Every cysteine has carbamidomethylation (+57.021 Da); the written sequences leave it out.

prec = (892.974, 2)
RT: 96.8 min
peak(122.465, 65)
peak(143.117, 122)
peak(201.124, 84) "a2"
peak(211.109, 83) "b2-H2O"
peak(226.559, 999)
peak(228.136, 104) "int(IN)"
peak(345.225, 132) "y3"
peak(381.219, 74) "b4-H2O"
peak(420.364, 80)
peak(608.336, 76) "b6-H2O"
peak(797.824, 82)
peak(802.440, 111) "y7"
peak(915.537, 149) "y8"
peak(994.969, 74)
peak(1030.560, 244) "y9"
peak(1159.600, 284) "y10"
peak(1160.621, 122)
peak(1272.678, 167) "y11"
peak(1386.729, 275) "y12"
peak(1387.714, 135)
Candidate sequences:
1) EVGINLEDLTLQDLGR: probable
Molecular formula: C76H129N21O28; Explained intensity: 51%; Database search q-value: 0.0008; Observed mass: 1783.933 Da

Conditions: Conditions of this sample: organism: Fervidobacterium sp; strain: DSM 21710; genome: CP126500. Enzymatic digestion was performed using trypsin. Instrument used: Orbitrap Exploris 480.